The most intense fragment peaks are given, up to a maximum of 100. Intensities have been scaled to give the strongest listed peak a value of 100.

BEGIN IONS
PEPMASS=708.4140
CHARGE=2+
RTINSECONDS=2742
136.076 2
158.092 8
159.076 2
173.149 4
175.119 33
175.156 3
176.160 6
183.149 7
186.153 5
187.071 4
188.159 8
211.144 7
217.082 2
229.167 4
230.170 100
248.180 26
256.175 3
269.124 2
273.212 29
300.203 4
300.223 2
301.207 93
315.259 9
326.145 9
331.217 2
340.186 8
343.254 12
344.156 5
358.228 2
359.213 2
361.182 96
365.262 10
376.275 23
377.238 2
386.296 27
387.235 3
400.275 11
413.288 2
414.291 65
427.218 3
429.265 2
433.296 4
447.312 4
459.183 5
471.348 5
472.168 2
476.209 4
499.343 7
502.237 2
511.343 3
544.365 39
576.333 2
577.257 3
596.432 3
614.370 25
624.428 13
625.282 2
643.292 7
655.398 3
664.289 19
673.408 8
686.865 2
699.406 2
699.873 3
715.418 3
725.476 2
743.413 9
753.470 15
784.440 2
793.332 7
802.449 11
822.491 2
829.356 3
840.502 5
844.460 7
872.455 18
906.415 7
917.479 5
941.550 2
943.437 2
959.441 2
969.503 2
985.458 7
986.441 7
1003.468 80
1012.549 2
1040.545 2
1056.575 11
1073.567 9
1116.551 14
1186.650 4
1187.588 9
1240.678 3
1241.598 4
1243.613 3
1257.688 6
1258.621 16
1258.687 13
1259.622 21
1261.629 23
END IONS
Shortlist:
1. (+229.16)-LGVDEEPAK(+229.16), almost certain
Modified residues: a TMT 6/10/11-plex tag on the N-terminus and a TMT 6/10/11-plex tag on K9
Backbone bonds with an ion: 8 of 8
Source protein: Probable cytochrome P450 6d2 (Cyp6d2, Q9W223)
Position in protein: 28-36
Protein's organism: Drosophila melanogaster
Precursor neutral mass: 1414.813 Da
Stretches of unproven order: none
What each peak is:
mz,ion
376.275,y1
447.312,y2
544.365,y3
673.408,y4
802.449,y5
917.479,y6
1073.567,y8
343.254,b1
400.275,b2
499.343,b3
614.370,b4
743.413,b5
872.455,b6
969.503,b7
1040.545,b8
655.398,y4-H2O
784.440,y5-H2O
315.259,a1
471.348,a3
715.418,a5
844.460,a6
1012.549,a8
699.406,precursor-H2O 2+
230.170,tag ion
Apparently also in the isolation window: (+229.16)-AIPLESTDGER/2 at m/z 708.88, with y1 175.119, y3 361.182, b2 414.291, y4 476.209, b3 511.343, y5 577.257, b4 624.428, y6 664.289, b5 753.470, y7 793.332, b6 840.502, y8 906.415, b7 941.550, y9 1003.468, b8 1056.575, y10 1116.551

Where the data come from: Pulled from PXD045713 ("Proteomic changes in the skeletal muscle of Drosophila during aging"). Sample source (organism): Drosophila melanogaster. Sample details: run type: fraction series; strain: w1118; material: thorax (skeletal muscle), male; mixed conditions: age 1 week and 8 weeks; fraction: 8. Cleavage enzyme: trypsin. The peptide ions were fragmented by HCD; the mass spectrometer was Orbitrap Fusion.